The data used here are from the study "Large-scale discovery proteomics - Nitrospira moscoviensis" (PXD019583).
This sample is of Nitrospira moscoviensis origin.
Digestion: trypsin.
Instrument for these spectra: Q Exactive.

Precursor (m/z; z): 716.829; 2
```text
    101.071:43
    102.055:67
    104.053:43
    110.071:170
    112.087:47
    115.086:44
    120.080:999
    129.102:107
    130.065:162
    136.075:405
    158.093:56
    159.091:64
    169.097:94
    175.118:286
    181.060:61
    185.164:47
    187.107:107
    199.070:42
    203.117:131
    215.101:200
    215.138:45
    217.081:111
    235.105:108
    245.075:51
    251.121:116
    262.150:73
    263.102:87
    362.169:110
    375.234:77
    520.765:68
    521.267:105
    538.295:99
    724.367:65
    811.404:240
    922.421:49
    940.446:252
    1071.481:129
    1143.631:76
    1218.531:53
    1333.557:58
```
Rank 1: VDFMESWYLSR
Match probability: 99%
PTMs: none
Monoisotopic mass: 1431.6493 Da
Share of listed intensity explained: 73%
Bonds covered: 9 of 10
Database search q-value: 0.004
Protein's organism: Nitrospira moscoviensis
Termini: one end was not made by the enzyme
Peak labels:
175.118  y(1)
262.150  y(2)
375.234  y(3)
538.295  y(4)
724.367  y(5)
811.404  y(6)
940.446  y(7)
1071.481  y(8)
215.101  b(2)
362.169  b(3)
158.093  y(1)-17
521.267  y(4)-17
187.107  a(2)
199.070  internal ES-18
217.081  internal ES
235.105  internal DF-28
263.102  internal DF
102.055  imm(E)
104.053  imm(M)
112.087  imm(R-17)
120.080  imm(F)
136.075  imm(Y)
159.091  imm(W)